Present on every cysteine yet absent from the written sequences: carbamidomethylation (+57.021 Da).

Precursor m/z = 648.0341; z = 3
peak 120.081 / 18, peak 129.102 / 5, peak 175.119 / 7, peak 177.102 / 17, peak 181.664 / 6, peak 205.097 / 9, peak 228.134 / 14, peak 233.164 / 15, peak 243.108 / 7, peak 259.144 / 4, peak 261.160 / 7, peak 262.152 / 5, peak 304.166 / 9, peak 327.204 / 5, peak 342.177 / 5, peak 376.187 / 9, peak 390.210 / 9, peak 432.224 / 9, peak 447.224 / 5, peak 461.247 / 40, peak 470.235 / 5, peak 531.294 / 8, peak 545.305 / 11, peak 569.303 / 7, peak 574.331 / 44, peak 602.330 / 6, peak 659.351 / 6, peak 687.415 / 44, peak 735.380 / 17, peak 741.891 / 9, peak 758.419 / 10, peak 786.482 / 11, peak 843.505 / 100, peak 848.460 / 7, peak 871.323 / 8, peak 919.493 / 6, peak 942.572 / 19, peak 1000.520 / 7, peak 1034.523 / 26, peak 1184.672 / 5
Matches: {"GFVQVAGVNQVGVLLAQSR": "secure"}
Modifications: none
Formula: C86H144N26O25
Precursor error: +0.5 ppm
Bonds covered: 16 of 18
Measured neutral mass: 1941.080 Da
Order taken from the database: G1-F2, N9-Q10
Peak assignments:
m/z 175.12: y1
m/z 262.15: y2
m/z 390.21: y3
m/z 461.25: y4
m/z 574.33: y5
m/z 687.42: y6
m/z 786.48: y7
m/z 843.51: y8
m/z 942.57: y9
m/z 1184.67: y11
m/z 205.10: b2
m/z 304.17: b3
m/z 432.22: b4
m/z 531.29: b5
m/z 602.33: b6
m/z 659.35: b7
m/z 758.42: b8
m/z 1000.52: b10
m/z 177.10: a2
m/z 228.13: internal-VQ
m/z 243.11: internal-NQ
m/z 327.20: internal-VQV
m/z 342.18: internal-VNQ
m/z 120.08: F immonium

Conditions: This one is from Mycobacterium tuberculosis H37Rv. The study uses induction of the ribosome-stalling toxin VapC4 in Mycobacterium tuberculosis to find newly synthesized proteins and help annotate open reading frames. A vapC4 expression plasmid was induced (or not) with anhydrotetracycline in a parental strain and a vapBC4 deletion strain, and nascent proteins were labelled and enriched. Proteolysis was carried out with trypsin. These spectra were measured on Orbitrap Eclipse.